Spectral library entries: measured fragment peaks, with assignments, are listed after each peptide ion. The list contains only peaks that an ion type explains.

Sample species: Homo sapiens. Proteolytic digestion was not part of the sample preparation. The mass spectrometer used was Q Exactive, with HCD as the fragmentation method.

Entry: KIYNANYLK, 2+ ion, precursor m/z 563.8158
• 129.102 100 "y1-18"
• 130.086 11 "y1-17"
• 136.075 24 "Y immonium"
• 147.112 18 "y1"
• 214.192 3 "a2"
• 224.176 4 "b2-18"
• 225.160 3 "b2-17"
• 242.186 8 "b2"
• 260.196 7 "y2"
• 278.115 3 "internal YN"
• 349.152 3 "internal YNA"
• 423.260 4 "y3"
• 463.192 6 "internal YNAN"
• 537.303 5 "y4"
• 608.340 6 "y5"
• 687.345 5 "b6-17"
• 704.371 10 "b6"
• 867.434 10 "b7"
• 885.445 61 "y7"
• 980.517 5 "b8"
• 998.528 25 "y8"
Confidence in the match: 0.99

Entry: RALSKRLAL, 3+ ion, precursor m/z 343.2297
• 132.102 100 "y1"
• 203.139 14 "y2"
• 228.146 37 "b2"
• 341.230 26 "b3"
• 356.732 46 "b6^2"
• 413.275 17 "b7^2"
• 448.793 66 "b8^2"
• 472.325 23 "y4"
• 600.420 15 "y5"
• 687.451 16 "y6"
Confidence in the match: 0.99

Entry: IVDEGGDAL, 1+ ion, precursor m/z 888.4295
• 185.165 59 "a2"
• 203.139 16 "y2"
• 213.160 58 "b2"
• 230.077 16 "internal GGD"
• 245.077 82 "internal DE"
• 301.114 59 "internal GGDA"
• 302.098 48 "internal DEG"
• 328.187 82 "b3"
• 344.145 19 "internal VDE"
• 359.120 56 "internal DEGG"
• 401.166 19 "internal VDEG"
• 414.198 32 "y5-18"
• 429.233 23 "a4"
• 432.208 29 "y5"
• 457.229 42 "b4"
• 514.250 19 "b5"
• 561.251 24 "y6"
• 658.265 54 "y7-18"
• 668.288 26 "b7-18"
• 676.278 33 "y7"
• 686.299 100 "b7"
• 729.340 20 "a8"
• 739.324 28 "b8-18"
• 757.335 59 "b8"
• 870.418 22 "precursor-18"
Confidence in the match: 0.99